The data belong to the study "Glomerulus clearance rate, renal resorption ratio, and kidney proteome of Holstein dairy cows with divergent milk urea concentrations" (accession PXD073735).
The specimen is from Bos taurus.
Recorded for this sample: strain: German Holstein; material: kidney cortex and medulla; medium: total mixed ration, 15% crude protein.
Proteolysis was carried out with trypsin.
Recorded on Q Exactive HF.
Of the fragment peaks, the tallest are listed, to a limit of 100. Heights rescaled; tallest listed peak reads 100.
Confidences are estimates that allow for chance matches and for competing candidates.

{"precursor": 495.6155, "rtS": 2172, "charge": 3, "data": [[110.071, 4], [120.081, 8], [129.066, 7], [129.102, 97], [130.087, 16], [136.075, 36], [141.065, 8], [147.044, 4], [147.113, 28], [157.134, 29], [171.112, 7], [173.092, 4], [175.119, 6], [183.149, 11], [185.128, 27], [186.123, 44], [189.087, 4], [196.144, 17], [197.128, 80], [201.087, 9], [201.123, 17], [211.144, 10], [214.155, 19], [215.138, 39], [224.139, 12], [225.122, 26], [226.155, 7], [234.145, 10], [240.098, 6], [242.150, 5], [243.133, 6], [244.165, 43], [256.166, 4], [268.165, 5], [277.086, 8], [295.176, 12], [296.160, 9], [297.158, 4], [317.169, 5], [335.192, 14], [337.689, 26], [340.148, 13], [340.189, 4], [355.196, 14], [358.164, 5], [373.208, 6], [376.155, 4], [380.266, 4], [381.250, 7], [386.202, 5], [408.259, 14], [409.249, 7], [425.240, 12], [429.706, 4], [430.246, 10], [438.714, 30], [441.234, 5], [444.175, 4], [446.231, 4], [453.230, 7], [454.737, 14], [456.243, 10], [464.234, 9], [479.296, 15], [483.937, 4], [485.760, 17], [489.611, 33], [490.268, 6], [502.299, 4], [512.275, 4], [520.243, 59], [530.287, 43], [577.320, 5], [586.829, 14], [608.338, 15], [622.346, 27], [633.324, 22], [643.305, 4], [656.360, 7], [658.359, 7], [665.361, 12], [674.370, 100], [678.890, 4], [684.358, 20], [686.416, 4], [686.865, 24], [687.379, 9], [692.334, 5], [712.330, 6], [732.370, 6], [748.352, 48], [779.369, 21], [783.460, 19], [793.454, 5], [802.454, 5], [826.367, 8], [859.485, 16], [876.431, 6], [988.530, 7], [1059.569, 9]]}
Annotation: y1-H2O 129.102; y1-NH3 130.087; y1 147.113; a2 214.155; b2-H2O 224.139; b2-NH3 225.122; y2 234.145; b2 242.150; internal-ALA 256.166; b3-H2O 295.176; b3-NH3 296.160; y3 335.192; y6++ 337.689; internal-PLE 340.189; internal-AEGK 386.202; b4-H2O 408.259; b4-NH3 409.249; y8++ 430.246; internal-PLET 441.234; y4 464.234; b5-H2O 479.296; y9-H2O++ 485.760; precursor-H2O+++ 489.611; b10-H2O++ 502.299; y10++ 530.287; y5 577.320; y11++ 586.829; b6-H2O 608.338; y12++ 622.346; y6-H2O 656.360; b7-H2O 665.361; y6 674.370; y13++ 678.890; b8-H2O 793.454; y8 859.485; y9 988.530; y10 1059.569
Top hit: QLALAEGKPLETSK (high)
Modified residues: none
Monoisotopic mass: 1483.8246 Da
Explained intensity: 43%
Bond coverage: 12 of 13
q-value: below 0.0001
Protein: Methionine--tRNA ligase, cytoplasmic (MARS1, Q2T9L8)
Protein positions: 880-893
Residues whose order the peaks leave open: G7-K8
Likely interfering peptide: ELDIM[Oxidation]EPK (2+, m/z 495.74): b2 243.133; y2 244.165; b3 358.164; y3 373.208; y4 520.243; y5 633.324; y6 748.352